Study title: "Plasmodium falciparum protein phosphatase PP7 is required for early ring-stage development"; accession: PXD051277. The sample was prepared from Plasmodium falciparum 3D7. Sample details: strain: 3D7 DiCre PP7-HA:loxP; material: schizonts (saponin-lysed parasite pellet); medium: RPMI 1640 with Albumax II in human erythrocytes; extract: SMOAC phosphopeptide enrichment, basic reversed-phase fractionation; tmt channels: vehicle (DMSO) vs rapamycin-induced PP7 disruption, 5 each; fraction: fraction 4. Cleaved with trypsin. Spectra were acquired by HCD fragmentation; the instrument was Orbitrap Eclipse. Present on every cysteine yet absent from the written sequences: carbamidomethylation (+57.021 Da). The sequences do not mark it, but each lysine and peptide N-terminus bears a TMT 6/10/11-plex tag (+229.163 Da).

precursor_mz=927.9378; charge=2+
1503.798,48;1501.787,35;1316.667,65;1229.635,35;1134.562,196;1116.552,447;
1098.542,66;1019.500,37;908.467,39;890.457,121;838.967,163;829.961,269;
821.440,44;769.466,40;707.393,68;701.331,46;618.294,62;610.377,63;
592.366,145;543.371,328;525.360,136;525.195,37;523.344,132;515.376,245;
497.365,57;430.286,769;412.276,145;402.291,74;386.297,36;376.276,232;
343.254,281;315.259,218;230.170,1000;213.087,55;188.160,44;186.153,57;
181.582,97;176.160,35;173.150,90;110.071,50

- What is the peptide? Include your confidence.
  ISIPES[Phospho]NDS[Phospho]FK
Assignment confidence: good
Lower-ranked matches: IS[Phospho]IPESNDS[Phospho]FK - speculative

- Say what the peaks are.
  230.170 -> whole tag | 430.286 -> b2 | 543.371 -> b3 | 343.254 -> b1 | 515.376 -> a3 | 376.276 -> y1 | 315.259 -> a1 | 412.276 -> b2-H2O | 592.366 -> y3-H3PO4 | 525.360 -> b3-H2O | 523.344 -> y2 | 402.291 -> a2 | 707.393 -> y4-H3PO4 | 821.440 -> y5-H3PO4 | 769.466 -> b5

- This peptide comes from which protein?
  Uncharacterized protein (PF3D7_0714200, Q8IBV5), residues 194 to 204.

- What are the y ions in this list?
  y1 and y2.